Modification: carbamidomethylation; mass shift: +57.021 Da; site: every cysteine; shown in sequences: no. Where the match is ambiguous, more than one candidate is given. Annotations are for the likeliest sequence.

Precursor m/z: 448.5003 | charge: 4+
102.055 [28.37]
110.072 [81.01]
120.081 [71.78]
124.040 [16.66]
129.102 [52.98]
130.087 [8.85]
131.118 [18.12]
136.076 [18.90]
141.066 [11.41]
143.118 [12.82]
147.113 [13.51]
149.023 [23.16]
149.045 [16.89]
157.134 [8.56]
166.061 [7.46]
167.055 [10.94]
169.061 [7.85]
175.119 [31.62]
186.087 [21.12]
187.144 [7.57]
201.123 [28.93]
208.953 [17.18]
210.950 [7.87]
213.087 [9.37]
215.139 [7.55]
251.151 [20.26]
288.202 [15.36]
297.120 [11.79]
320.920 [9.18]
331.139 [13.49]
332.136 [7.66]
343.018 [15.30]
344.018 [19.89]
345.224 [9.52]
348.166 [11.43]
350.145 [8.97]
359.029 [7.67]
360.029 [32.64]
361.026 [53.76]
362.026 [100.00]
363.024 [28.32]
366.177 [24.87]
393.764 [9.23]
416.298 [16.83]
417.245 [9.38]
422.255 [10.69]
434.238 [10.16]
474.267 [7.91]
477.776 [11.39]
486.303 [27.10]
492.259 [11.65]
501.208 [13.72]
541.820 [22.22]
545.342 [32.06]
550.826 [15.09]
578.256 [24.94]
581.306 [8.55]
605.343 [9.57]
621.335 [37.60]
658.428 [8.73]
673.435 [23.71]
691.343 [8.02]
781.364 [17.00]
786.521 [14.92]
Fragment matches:
| m/z | ion |
|---|---|
| 147.113 | y1 +K |
| 416.298 | y3 +LR |
| 545.342 | y4 +E |
| 673.435 | y5 +K |
| 786.521 | y6 +L |
| 393.764 | y6^2 |
| 486.303 | y8^2 +GQ |
| 550.826 | y9^2 +E |
| 366.177 | b3 +DLH |
| 578.256 | b5 +PD |
| 691.343 | b6 +L |
| 129.102 | y1-H2O |
| 130.087 | y1-NH3 |
| 541.820 | y9-H2O^2 |
| 348.166 | b3-H2O |
| 201.123 | a2 |
| 350.145 | internal-HPD |
| 102.055 | immonium E |
| 110.072 | immonium H |
Peptide call: DLHPDLEGQLKELRK
Estimated probability: 99%
Competing matches: none close
Modifications: none; Calculated monoisotopic mass: 1789.9686 Da; Share of listed intensity explained: 35%; Source protein: UDP-glucose:glycoprotein glucosyltransferase 1 (UGGT1, Q9NYU2); Protein positions: 292-306; Observed mass: 1789.972 Da

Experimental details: organism=Homo sapiens. Sample conditions: material: primary fibroblasts; treatment: interleukin 1-beta; extract: cytoplasmic fraction; method: Q Exactive, data-dependent, label-free. Enzymatic digestion was performed using trypsin. Dissociation method: HCD.